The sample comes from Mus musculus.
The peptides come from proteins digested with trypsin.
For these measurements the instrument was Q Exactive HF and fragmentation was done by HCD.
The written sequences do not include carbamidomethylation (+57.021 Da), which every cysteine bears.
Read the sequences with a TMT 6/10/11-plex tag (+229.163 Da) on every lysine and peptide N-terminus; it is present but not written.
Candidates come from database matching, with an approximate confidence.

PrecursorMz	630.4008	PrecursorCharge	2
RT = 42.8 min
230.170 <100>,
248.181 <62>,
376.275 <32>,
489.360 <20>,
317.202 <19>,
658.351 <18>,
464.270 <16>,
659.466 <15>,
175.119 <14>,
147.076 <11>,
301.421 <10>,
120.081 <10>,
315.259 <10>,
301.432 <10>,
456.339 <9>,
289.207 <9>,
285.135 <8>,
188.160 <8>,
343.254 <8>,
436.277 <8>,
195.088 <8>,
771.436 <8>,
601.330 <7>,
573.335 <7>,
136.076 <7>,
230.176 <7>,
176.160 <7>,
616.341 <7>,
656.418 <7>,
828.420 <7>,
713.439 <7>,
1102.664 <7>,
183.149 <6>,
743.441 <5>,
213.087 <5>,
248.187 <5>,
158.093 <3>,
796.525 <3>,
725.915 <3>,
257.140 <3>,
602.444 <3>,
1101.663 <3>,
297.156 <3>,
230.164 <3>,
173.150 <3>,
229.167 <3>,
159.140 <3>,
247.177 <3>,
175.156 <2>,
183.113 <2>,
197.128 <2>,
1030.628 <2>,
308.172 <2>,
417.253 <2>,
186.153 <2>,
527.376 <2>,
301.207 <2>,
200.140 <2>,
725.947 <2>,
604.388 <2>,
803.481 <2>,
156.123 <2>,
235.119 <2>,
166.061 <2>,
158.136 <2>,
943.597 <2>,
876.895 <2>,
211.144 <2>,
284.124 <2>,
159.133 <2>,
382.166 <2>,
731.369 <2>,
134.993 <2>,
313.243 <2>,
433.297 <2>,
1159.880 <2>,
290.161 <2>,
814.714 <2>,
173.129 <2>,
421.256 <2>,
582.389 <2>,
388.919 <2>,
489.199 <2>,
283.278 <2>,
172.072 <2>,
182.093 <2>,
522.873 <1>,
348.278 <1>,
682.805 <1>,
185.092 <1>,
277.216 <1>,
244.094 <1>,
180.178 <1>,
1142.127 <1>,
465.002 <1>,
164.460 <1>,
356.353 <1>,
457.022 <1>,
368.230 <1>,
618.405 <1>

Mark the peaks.
120.081: imm F, 230.170: tag ion, 289.207: a1, 308.172: int. HGI, 317.202: b1, 376.275: y1, 421.256: int. HGIL, 436.277: a2, 464.270: b2, 489.360: y2, 573.335: a3, 601.330: b3, 602.444: y3, 658.351: b4, 659.466: y4, 743.441: a5, 771.436: b5, 796.525: y5, 943.597: y6

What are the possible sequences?
SFHGILK
Posterior probability: 99%

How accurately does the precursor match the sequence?
Since the calculated m/z is 630.3974, the error works out to +5.3 ppm.

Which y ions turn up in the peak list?
y1, y2, y3, y4, y5 and y6.

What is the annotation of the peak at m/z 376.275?
The peak at m/z 376.275 comes from y1, that is, the last residue (K), charge 1+.